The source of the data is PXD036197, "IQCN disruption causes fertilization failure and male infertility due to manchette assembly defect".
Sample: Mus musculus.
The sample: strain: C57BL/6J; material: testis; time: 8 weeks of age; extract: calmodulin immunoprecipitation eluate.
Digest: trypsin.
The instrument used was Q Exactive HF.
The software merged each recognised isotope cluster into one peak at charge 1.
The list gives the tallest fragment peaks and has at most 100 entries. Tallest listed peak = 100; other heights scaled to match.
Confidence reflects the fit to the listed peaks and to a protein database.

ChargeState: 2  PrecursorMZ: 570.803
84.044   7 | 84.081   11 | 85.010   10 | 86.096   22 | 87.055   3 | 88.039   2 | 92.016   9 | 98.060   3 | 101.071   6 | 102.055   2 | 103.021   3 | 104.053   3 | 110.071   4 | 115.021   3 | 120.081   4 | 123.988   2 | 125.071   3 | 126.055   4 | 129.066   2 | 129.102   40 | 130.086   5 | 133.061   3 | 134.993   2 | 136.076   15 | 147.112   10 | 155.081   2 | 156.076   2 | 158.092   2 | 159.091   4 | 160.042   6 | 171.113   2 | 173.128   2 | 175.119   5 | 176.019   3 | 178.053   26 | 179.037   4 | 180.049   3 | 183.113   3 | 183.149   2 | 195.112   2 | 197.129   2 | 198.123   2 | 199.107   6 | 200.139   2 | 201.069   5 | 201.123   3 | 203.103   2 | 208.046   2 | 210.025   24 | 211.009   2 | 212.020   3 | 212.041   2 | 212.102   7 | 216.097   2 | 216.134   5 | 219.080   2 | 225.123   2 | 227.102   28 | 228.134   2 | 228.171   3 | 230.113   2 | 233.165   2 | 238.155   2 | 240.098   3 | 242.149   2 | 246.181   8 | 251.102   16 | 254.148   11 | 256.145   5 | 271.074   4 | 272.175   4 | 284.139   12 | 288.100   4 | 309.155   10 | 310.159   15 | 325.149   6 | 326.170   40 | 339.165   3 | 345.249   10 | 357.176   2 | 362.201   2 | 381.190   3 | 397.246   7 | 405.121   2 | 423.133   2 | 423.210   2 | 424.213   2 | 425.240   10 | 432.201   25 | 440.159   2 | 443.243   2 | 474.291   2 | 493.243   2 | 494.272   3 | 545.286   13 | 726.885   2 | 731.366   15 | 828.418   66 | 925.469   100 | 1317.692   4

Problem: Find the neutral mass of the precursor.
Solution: From (m/z − 1.00728) × 2 we get 1139.591 Da.

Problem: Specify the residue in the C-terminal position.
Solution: R (arginine).

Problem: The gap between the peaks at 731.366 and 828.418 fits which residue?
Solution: They sit 97.052 apart, and that matches proline (P) (residue mass 97.053).

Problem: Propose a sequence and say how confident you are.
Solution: SKPPWIPC(cam)R (prob. 0.99)

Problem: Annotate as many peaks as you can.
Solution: 175.119: y(1), 432.201: y(3), 545.286: y(4), 731.366: y(5), 828.418: y(6), 925.469: y(7), 216.134: b(2), 158.092: y(1)-NH3, 198.123: b(2)-H2O, 199.107: b(2)-NH3, 381.190: int(PPW), 494.272: int(PPWI), 84.081: imm K-NH3, 86.096: imm L/I, 159.091: imm W

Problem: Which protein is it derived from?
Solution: Ciliary microtubule inner protein 2A (Cimip2a, Q9D4K5), residues 71 to 79.

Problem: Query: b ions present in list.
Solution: b2.

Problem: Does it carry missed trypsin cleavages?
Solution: None present.

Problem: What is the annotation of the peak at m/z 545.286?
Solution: The peak at m/z 545.286 comes from y(4), that is, the last 4 residues (IPCR), charge 1+.